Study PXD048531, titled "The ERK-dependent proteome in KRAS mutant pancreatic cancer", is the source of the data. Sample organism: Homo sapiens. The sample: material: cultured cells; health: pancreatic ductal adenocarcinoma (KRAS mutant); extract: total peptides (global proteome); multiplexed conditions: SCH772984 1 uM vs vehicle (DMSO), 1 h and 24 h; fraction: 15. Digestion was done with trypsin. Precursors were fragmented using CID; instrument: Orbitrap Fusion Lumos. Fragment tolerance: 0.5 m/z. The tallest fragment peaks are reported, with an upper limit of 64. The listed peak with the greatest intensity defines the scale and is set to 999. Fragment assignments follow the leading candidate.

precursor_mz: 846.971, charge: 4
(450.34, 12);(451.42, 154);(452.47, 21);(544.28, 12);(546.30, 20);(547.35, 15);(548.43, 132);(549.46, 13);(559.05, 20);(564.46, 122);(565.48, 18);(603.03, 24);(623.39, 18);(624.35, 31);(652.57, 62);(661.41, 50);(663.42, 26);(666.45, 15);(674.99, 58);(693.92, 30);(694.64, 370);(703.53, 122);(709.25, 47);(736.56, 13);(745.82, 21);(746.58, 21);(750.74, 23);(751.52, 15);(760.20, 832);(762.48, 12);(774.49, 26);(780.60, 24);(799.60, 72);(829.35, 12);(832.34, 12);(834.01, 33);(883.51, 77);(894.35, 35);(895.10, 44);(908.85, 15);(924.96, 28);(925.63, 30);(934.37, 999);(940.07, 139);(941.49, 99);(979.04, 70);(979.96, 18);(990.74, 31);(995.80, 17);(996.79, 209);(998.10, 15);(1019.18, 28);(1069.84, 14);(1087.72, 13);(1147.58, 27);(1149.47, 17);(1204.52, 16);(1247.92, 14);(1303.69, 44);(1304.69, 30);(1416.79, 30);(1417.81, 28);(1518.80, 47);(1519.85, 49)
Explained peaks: 934.37 y15²⁺; 760.20 b11²⁺; 694.64 b10-H2O²⁺; 451.42 y1; 564.46 y2; 703.53 b10²⁺; 941.49 a6; 1519.85 b11 M+1; 1518.80 b11; 1416.79 y24²⁺; 1019.18 y17²⁺; 663.42 y3; 452.47 y1 M+1; 565.48 y2 M+1
Candidates, best first:
#1 [+304.2071]-TFITSDFMTGIPATPGNEIPVEVVLK[+304.2071]: 99%
Modifications: a TMTpro tag on the N-terminus and a TMTpro tag on K26 | Theoretical neutral mass: 3383.8548 Da | Share of listed intensity explained: 62% | Organism: Homo sapiens | Precursor neutral mass: 3383.855 Da